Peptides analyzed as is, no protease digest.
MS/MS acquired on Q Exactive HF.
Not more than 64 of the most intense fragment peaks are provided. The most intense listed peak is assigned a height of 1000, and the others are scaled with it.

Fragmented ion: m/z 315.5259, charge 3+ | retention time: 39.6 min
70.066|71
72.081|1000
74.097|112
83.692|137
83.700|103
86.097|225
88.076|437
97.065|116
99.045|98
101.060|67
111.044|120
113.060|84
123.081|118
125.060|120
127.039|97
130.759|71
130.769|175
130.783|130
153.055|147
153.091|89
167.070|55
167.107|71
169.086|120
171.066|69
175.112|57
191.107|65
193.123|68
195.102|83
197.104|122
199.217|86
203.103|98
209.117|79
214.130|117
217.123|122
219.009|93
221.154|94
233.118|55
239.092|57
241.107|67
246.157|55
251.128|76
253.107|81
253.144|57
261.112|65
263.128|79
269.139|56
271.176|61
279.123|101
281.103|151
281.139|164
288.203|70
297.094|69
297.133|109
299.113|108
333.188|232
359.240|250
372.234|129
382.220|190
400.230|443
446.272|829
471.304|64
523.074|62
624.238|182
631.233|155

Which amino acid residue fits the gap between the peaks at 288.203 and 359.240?
With a residue mass of 71.037, alanine (A) matches the gap of 71.037.

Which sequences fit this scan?
GRVSVSARI
Reliability: 0.99

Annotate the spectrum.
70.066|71 [unassigned]
72.081|1000 [V immonium]
74.097|112 [unassigned]
83.692|137 [unassigned]
83.700|103 [unassigned]
86.097|225 [L/I immonium]
88.076|437 [unassigned]
97.065|116 [unassigned]
99.045|98 [unassigned]
101.060|67 [unassigned]
111.044|120 [unassigned]
113.060|84 [unassigned]
123.081|118 [unassigned]
125.060|120 [unassigned]
127.039|97 [unassigned]
130.759|71 [unassigned]
130.769|175 [unassigned]
130.783|130 [unassigned]
153.055|147 [unassigned]
153.091|89 [unassigned]
167.070|55 [unassigned]
167.107|71 [unassigned]
169.086|120 [unassigned]
171.066|69 [unassigned]
175.112|57 [unassigned]
191.107|65 [unassigned]
193.123|68 [unassigned]
195.102|83 [unassigned]
197.104|122 [b2-NH3]
199.217|86 [unassigned]
203.103|98 [unassigned]
209.117|79 [unassigned]
214.130|117 [b2]
217.123|122 [unassigned]
219.009|93 [unassigned]
221.154|94 [unassigned]
233.118|55 [unassigned]
239.092|57 [unassigned]
241.107|67 [unassigned]
246.157|55 [unassigned]
251.128|76 [unassigned]
253.107|81 [unassigned]
253.144|57 [unassigned]
261.112|65 [unassigned]
263.128|79 [unassigned]
269.139|56 [unassigned]
271.176|61 [y2-NH3]
279.123|101 [unassigned]
281.103|151 [unassigned]
281.139|164 [unassigned]
288.203|70 [y2]
297.094|69 [unassigned]
297.133|109 [unassigned]
299.113|108 [unassigned]
333.188|232 [unassigned]
359.240|250 [y3]
372.234|129 [a4]
382.220|190 [b4-H2O]
400.230|443 [b4]
446.272|829 [y4]
471.304|64 [unassigned]
523.074|62 [unassigned]
624.238|182 [unassigned]
631.233|155 [unassigned]

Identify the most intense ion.
m/z 72.081 is identified as V immonium, representing the immonium ion of valine.

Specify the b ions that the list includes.
b2 and b4.

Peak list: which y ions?
y2, y3 and y4.